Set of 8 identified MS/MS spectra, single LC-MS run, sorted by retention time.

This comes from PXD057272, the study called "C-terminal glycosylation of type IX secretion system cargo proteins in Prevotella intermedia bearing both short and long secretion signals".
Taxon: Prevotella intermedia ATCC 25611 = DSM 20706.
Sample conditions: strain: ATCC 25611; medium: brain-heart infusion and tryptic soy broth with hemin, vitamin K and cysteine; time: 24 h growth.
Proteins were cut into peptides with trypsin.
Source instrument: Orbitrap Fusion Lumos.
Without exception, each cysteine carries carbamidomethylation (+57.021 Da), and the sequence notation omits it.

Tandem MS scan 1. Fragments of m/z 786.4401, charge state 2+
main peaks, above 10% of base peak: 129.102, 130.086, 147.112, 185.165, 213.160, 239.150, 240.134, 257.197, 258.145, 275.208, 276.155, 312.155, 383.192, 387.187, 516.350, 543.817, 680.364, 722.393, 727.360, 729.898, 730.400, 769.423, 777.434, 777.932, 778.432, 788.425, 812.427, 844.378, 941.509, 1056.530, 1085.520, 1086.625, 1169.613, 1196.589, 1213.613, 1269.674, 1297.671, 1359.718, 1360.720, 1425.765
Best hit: IVASDLRGEDLQKK (very high, 99%)
Formula: C67H118N20O23
Precursor neutral mass: 1570.866 Da
Identified fragments:
y1 147.112
y2 275.208
y4 516.350
y9 1086.625
y9^2 543.817
y12 1359.718
y12^2 680.364
y13^2 729.898
b2 213.160
b9 941.509
b10 1056.530
b11 1169.613
b12 1297.671
b13 1425.765
y1-H2O 129.102
y1-NH3 130.086
y2-H2O 257.197
a2 185.165
a12 1269.674
precursor-H2O^2 777.434
precursor-NH3^2 777.932
internal VAS-H2O 240.134
internal VAS 258.145
internal ASDL 387.187
y13^2 M+1 730.400
precursor-NH3^2 M+1 778.432
y12 M+1 1360.720

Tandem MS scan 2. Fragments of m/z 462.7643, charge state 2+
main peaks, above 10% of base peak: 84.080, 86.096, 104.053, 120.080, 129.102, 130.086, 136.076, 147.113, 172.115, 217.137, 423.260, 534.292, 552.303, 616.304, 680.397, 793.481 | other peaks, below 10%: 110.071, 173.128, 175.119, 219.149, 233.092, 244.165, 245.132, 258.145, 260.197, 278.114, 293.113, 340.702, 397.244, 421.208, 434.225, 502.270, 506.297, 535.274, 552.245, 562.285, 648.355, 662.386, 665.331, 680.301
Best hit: MIKEYIK (very high, 99%)
Formula: C43H73N9O11S
Precursor neutral mass: 923.514 Da
Identified fragments:
y1 147.113
y2 260.197
y3 423.260
y4 552.303
y5 680.397
y5^2 340.702
y6 793.481
y6^2 397.244
b2 245.132
b4 502.270
b5 665.331
y1-H2O 129.102
y1-NH3 130.086
y4-H2O 534.292
y4-NH3 535.274
y5-H2O 662.386
a2 217.137
internal KE 258.145
internal EY 293.113
internal KEY 421.208
immonium K-NH3 84.080
immonium L/I 86.096
immonium M 104.053
immonium Y 136.076

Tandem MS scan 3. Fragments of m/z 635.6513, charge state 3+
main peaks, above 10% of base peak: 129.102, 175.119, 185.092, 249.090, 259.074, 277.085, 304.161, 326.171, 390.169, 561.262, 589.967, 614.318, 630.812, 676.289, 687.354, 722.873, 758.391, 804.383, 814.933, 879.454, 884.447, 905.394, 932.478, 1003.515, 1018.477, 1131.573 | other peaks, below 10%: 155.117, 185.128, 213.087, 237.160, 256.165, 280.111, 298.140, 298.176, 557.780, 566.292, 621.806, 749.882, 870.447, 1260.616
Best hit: M[Oxidation]ELAALEQAKKDQEER (very high, 99%)
Formula: C78H133N23O30S
Precursor neutral mass: 1903.932 Da
Identified fragments:
y1 175.119
y2 304.161
y4 561.262
y5 676.289
y6 804.383
y7 932.478
y8 1003.515
y9 1131.573
y9^2 566.292
y10 1260.616
y10^2 630.812
y11^2 687.354
y12^2 722.873
y13^2 758.391
y14^2 814.933
y15^2 879.454
b2 277.085
b3 390.169
y9-NH3^2 557.780
y10-H2O^2 621.806
y13-NH3^2 749.882
y15-H2O^2 870.447
b2-CH4SO 213.087
b2-H2O 259.074
b3-CH4SO 326.171
a2 249.090
precursor-CH4SO^3 614.318
internal LA 185.128
internal LAA 256.165

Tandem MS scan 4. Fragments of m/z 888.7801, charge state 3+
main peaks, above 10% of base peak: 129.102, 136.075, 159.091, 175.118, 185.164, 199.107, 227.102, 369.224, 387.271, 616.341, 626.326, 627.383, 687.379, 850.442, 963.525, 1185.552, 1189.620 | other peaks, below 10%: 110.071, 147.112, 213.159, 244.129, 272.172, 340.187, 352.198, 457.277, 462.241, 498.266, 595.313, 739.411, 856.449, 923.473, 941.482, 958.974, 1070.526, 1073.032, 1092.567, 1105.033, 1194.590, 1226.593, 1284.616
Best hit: KNTIAVNDGM[Oxidation]QSSIPEIYAGGDIVR (high, 90%)
Formula: C113H186N32O40S
Precursor neutral mass: 2663.318 Da
Identified fragments:
y1 175.118
y3 387.271
y6 616.341
y7 687.379
y8 850.442
y9 963.525
y10 1092.567
y11 1189.620
y11^2 595.313
b4 457.277
b6 627.383
b8 856.449
internal IV-CO 185.164
internal PE-CO 199.107
internal IV 213.159
internal PE 227.102
internal IPE 340.187
immonium Y 136.075

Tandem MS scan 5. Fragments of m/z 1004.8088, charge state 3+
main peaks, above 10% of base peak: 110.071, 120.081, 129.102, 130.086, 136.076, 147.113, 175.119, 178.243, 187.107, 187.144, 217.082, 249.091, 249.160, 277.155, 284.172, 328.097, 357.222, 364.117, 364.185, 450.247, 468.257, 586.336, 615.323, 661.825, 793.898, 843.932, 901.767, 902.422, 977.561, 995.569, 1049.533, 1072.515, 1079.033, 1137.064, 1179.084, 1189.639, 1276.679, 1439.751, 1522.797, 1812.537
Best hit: YLSEM[Oxidation]TDEQTLVM[Oxidation]YSGHPLGLFPSHK (high, 90%)
Formula: C134H202N32O43S2
Protein match: Urocanate hydratase (hutU, A0A2A6EE48)
Precursor neutral mass: 3011.405 Da
Identified fragments:
y1 147.113
y2 284.172
y4 468.257
y5 615.323
y9 995.569
y11 1189.639
y12 1276.679
y13 1439.751
y14^2 793.898
y19^2 1079.033
b2 277.155
b3 364.185
y1-H2O 129.102
y1-NH3 130.086
y4-H2O 450.247
y9-H2O 977.561
a2 249.160
internal SE 217.082
internal M[Oxidation]T 249.091
internal SEM[Oxidation] 364.117
immonium H 110.071
immonium F 120.081
immonium Y 136.076

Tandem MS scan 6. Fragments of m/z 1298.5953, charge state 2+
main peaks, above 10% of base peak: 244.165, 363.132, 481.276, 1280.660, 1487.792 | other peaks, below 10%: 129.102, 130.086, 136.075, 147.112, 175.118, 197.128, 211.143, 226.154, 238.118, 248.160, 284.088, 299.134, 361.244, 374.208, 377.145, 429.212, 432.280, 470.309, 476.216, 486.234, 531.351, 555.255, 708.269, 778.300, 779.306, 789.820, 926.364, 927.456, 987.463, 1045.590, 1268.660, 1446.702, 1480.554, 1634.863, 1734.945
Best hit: EGDVSPLYECGDNDHFMVVALTK (high, 90%)
Formula: C112H170N28O39S2
Precursor neutral mass: 2595.176 Da
Identified fragments:
y1 147.112
y2 248.160
y3 361.244
y4 432.280
y5 531.351
y9 1045.590
y13 1446.702
y1-H2O 129.102
y1-NH3 130.086
b3-H2O 284.088
immonium Y 136.075
Further peaks fit a co-eluting peptide: M[Oxidation]SQLLDSAVFPGNQGGPLEHVIAAK (2+, m/z 1298.16): b3 363.132, b4 476.216, y15 1487.792, y16 1634.863

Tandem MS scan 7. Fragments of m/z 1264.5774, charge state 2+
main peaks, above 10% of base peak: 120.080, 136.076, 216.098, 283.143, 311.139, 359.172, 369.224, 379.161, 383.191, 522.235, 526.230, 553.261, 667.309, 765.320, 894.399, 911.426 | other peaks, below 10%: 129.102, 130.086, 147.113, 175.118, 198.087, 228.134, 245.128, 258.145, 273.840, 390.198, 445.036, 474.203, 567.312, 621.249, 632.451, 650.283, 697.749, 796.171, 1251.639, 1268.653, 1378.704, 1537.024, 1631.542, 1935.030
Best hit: SQYFYIDNDMINIPFNYQDK (high, 90%)
Formula: C116H162N26O36S
Precursor neutral mass: 2527.140 Da
Identified fragments:
y1 147.113
y3 390.198
y4 553.261
y5 667.309
y7 911.426
y10 1251.639
b2 216.098
b3 379.161
b4 526.230
y1-H2O 129.102
y1-NH3 130.086
y5-NH3 650.283
y7-NH3 894.399
b2-H2O 198.087
internal IN 228.134
internal PF 245.128
internal YF-CO 283.143
internal YF 311.139
internal MIN 359.172
internal YFY 474.203
internal PFNY 522.235
internal PFNYQD 765.320
immonium F 120.080
immonium Y 136.076

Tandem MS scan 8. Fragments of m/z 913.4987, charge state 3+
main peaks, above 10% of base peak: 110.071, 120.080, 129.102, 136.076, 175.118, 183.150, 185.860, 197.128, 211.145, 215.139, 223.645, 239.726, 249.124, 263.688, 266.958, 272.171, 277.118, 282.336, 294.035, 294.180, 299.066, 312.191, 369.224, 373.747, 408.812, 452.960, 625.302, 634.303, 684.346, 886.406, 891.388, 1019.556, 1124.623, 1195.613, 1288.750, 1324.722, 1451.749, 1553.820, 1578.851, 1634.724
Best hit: EFITPITLSALTQKPVISDFFSQR (high, 90%)
Formula: C127H200N30O37
Protein match: Coenzyme A biosynthesis bifunctional protein CoaBC (coaBC, A0A424ZAJ4)
Precursor neutral mass: 2737.474 Da
Identified fragments:
y1 175.118
y5 684.346
y7 886.406
y10 1195.613
y18^2 1019.556
y20^2 1124.623
b2 277.118
a2 249.124
internal ITP-H2O 294.180
internal ITP 312.191
immonium F 120.080